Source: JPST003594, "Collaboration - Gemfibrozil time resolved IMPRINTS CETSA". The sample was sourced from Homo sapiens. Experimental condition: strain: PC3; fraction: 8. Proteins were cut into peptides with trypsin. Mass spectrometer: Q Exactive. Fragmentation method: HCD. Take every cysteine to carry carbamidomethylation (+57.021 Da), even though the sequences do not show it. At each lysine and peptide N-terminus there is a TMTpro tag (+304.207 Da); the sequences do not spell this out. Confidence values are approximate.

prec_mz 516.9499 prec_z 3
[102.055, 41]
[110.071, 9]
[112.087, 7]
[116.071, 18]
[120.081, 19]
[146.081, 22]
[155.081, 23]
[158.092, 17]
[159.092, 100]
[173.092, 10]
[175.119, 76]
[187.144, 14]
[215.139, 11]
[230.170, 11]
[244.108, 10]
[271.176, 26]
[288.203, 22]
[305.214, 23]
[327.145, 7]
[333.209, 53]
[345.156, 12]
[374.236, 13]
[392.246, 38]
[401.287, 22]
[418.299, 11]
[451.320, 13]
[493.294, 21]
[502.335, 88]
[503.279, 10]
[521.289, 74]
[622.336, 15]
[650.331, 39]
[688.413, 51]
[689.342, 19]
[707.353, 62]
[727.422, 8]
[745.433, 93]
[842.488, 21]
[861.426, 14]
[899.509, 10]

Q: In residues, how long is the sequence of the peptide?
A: Number of residues: 11.

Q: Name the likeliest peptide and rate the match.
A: SEEGPGWTILR, probability 99%

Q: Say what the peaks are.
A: 159.092 [imm(W)] | 745.433 [y6] | 502.335 [y4] | 175.119 [y1] | 521.289 [b2] | 707.353 [b4] | 688.413 [y5] | 102.055 [imm(E)] | 650.331 [b3] | 392.246 [b1] | 271.176 [y2-NH3] | 155.081 [internal GP] | 305.214 [whole tag] | 288.203 [y2] | 401.287 [y3] | 493.294 [a2] | 842.488 [y7] | 689.342 [b4-H2O] | 158.092 [y1-NH3] | 622.336 [a3] | 187.144 [internal TI-CO] | 861.426 [b6] | 345.156 [internal GWT] | 215.139 [internal TI] | 899.509 [y8] | 503.279 [b2-H2O] | 244.108 [internal GW] | 727.422 [y6-H2O] | 327.145 [internal GWT-H2O] | 112.087 [imm(R-NH3)]

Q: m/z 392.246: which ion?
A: The ion at m/z 392.246 is b1, corresponding to the first residue (S), charge 1+.